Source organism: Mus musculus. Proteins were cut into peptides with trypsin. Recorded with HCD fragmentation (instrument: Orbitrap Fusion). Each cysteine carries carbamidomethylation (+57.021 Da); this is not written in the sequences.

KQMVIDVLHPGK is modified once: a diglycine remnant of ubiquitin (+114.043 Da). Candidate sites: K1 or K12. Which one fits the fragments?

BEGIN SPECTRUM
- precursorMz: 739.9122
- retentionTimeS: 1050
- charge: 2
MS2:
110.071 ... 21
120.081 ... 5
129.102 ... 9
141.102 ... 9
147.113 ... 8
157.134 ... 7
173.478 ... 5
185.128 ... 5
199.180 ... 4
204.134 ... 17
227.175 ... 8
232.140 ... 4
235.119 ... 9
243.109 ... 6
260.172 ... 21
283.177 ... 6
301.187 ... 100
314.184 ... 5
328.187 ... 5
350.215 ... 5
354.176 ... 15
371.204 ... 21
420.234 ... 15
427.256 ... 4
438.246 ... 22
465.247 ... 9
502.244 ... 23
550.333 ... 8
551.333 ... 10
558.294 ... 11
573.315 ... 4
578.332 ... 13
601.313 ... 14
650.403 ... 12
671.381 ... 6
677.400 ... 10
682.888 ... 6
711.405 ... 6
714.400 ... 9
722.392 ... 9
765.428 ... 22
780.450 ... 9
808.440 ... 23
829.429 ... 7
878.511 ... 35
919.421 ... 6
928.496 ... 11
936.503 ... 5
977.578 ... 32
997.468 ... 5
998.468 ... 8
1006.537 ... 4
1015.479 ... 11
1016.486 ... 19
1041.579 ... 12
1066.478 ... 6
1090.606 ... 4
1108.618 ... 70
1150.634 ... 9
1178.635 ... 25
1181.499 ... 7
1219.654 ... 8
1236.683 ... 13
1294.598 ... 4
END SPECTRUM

A modification at K1 accounts for y3 at 301.187, y8 at 878.511 and y10 at 1108.618, whereas one at K12 does not. Site: K1. Peptide: K(gg)QMVIDVLHPGK.

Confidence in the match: 99%
Peak identities:
m/z 110.07: imm. H
m/z 129.10: y1-H2O
m/z 147.11: y1
m/z 204.13: y2
m/z 235.12: int HP
m/z 283.18: y3-H2O
m/z 301.19: y3
m/z 328.19: int VID
m/z 354.18: b2-NH3
m/z 371.20: b2
m/z 420.23: y4-H2O
m/z 427.26: int VIDV
m/z 438.25: y4
m/z 465.25: int DVLH
m/z 502.24: b3
m/z 551.33: y5
m/z 573.32: a4
m/z 601.31: b4
m/z 650.40: y6
m/z 714.40: b5
m/z 765.43: y7
m/z 829.43: b6
m/z 878.51: y8
m/z 928.50: b7
m/z 977.58: y9
m/z 1041.58: b8
m/z 1090.61: y10-H2O
m/z 1108.62: y10
m/z 1150.63: a9
m/z 1178.64: b9
m/z 1219.65: y11-NH3
m/z 1236.68: y11